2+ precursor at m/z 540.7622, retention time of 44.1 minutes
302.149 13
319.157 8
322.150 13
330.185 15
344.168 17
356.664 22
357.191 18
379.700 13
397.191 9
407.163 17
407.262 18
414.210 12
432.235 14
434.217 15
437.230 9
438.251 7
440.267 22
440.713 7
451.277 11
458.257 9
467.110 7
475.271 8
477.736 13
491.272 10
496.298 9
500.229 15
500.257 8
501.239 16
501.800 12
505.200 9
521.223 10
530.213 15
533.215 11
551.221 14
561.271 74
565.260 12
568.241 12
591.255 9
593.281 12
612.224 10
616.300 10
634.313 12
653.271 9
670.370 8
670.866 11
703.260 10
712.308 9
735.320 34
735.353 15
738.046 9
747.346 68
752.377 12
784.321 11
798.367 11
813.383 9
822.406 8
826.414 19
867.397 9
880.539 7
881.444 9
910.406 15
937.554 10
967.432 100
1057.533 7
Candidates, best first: {"LGYWEAWR": "99%"}
Mods: none; Theoretical neutral mass: 1079.5189 Da; Mass error: -8.3 ppm; Measured neutral mass: 1079.510 Da; Cleavage: one end was not made by the enzyme; Residues whose order the peaks leave open: A6-R8
Matched peaks: 344.168 (y(2)-NH3); 432.235 (y(3)); 561.271 (y(4)); 747.346 (y(5)); 910.406 (y(6)); 967.432 (y(7))

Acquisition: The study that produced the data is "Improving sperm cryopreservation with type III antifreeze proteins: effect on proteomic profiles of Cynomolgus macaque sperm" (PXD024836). Conditions of this sample: organism: Macaca fascicularis; material: sperm. Protein cleavage by trypsin. Instrument for these spectra: timsTOF Pro.